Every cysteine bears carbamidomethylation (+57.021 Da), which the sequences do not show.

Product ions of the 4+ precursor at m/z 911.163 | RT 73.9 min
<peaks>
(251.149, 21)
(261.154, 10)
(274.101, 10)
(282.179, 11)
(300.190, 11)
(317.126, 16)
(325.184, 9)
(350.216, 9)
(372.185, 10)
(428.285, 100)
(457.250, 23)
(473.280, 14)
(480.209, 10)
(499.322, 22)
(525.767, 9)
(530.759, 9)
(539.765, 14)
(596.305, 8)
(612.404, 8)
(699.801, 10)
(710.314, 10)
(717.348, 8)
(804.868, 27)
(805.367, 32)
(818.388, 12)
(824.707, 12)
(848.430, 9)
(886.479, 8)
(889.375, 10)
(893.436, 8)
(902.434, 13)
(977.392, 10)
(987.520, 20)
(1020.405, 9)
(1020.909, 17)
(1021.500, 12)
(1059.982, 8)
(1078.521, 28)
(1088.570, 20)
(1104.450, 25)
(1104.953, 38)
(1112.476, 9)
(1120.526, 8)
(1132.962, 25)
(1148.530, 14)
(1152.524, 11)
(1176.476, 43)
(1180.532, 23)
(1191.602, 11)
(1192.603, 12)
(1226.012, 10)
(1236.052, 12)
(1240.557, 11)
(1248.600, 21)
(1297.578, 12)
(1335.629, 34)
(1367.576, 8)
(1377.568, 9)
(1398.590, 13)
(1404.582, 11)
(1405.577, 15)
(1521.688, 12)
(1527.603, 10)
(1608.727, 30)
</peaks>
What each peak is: 473.280 (y4) | 717.348 (y6 +ED) | 818.388 (y7 +T) | 1120.526 (y10 +SSQ) | 1367.576 (y12 +CS) | 1527.603 (y13 +C) | 1020.405 (y18++) | 1104.450 (y20++ +PA) | 1132.962 (y21++ +G) | 1176.476 (y22++ +S) | 1226.012 (y23++ +V) | 893.436 (b8) | 1021.500 (b9 +Q) | 1078.521 (b10 +G) | 539.765 (b10++) | 1191.602 (b11 +L) | 596.305 (b11++) | 530.759 (b10-H2O++) | 282.179 (int(LVS-H2O)) | 300.190 (int(LVS)) | 1020.909 (y18++ isotope) | 1104.953 (y20++ isotope) | 1192.603 (b11 isotope)
Sequence: LAQENHSLQGLVSGPASSSNHCCSSSQTEDLQGR
Assignment confidence: 90%
Modified residues: only the fixed ones | Calculated monoisotopic mass: 3640.6230 Da | Cleavages seen: 14 of 33 | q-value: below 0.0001 | Protein match: NF-kappa-B essential modulator (ikbkg, A0A671TTF8) | Protein positions: 91-124 | Measured neutral mass: 3640.623 Da | Order not fixed by the main ion series: L1-L8, P15-A16, S17-H21, C23-S24, S25-Q27, E29-D30, L31-R34

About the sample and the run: The material is from Sparus aurata. Sample conditions: material: skin mucus; treatment: hypoxia. Proteins were subjected to digestion with trypsin. The experiment used Q Exactive as its mass spectrometer.